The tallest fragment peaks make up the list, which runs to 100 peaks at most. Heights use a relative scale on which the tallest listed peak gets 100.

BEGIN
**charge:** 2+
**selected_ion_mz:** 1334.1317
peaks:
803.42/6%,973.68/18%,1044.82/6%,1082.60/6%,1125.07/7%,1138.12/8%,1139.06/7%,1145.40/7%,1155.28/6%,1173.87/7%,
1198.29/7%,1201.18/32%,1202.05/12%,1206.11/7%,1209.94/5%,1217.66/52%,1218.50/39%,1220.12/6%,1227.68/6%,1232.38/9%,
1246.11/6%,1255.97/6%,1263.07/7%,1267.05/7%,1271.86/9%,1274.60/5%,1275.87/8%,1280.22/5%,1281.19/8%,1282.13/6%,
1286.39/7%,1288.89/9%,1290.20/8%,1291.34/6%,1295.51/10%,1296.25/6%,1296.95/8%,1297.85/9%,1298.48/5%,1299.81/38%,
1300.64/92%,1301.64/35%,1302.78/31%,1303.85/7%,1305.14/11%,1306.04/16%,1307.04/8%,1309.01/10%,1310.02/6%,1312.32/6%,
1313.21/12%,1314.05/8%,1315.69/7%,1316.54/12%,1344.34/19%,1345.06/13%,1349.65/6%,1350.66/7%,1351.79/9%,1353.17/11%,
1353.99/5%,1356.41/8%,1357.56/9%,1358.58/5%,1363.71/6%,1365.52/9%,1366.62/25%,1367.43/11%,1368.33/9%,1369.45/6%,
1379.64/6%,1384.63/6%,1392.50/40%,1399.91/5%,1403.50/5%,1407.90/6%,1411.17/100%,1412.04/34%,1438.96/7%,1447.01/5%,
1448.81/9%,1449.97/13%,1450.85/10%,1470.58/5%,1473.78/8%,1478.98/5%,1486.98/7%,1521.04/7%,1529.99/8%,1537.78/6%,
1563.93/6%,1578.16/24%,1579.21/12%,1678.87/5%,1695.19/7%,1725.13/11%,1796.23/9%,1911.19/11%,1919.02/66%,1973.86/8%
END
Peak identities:
973.68: y9
1044.82: y10
1173.87: y11
1449.97: y13
1521.04: y14
1578.16: y15
1725.13: y16
1796.23: y17
1911.19: y18
1695.19: b16
1450.85: y13 iso1
1579.21: y15 iso1
Candidate sequences:
1) WAEVLSADAFGAFEEAGLDNENAIK	highly likely
Modifications: none
Monoisotopic mass: 2666.2500 Da
Intensity explained: 10%
Backbone bonds with an ion: 9 of 24
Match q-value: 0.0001
Measured neutral mass: 2666.249 Da
Order not shown by the fragments: W1-A7, F13-E14, G17-K25

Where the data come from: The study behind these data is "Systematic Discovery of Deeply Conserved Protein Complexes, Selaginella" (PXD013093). The origin of the sample is Selaginella moellendorffii. Sample details: run type: fraction series; material: green tissue; extract: native protein extract, size exclusion chromatography; fraction: SEC fraction 26. Peptides were produced with trypsin as the protease. Spectrometer: Orbitrap Fusion Lumos. Low-resolution MS/MS; allow 0.5 m/z on fragment masses.